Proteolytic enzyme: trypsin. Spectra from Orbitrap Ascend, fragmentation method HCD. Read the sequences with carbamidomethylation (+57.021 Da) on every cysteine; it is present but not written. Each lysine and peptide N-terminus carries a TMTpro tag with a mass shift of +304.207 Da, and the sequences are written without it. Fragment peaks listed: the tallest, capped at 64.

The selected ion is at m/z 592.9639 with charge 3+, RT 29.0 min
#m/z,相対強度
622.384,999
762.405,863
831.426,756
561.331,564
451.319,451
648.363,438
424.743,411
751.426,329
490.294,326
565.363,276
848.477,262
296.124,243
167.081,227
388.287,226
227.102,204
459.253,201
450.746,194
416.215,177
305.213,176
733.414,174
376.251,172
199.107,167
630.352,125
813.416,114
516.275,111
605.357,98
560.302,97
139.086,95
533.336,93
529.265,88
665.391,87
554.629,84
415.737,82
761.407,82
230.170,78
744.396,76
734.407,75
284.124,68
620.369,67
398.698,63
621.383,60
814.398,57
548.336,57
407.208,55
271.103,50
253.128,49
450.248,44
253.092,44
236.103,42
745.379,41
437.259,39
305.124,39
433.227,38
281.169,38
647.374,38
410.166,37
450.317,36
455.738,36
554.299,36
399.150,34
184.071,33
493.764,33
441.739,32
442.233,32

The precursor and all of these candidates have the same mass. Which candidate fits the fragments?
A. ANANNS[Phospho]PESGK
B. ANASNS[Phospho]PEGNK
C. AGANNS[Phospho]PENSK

B

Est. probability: 0.99
Ions assigned: 622.384 -> y3, 762.405 -> b5, 831.426 -> b6-98, 561.331 -> b3, 451.319 -> y1, 648.363 -> b4, 424.743 -> y5^2, 751.426 -> y4, 490.294 -> b2, 565.363 -> y2, 848.477 -> y5, 227.102 -> PE internal, 459.253 -> y6-98^2, 305.213 -> whole tag, 733.414 -> y4-18, 376.251 -> b1, 199.107 -> PE-28 internal, 630.352 -> b4-18, 516.275 -> y7-98^2, 605.357 -> y3-17, 560.302 -> precursor-98^3, 533.336 -> a3, 415.737 -> y5-18^2, 744.396 -> b5-18, 734.407 -> a5, 284.124 -> PEG internal, 620.369 -> a4, 548.336 -> y2-17, 745.379 -> b5-17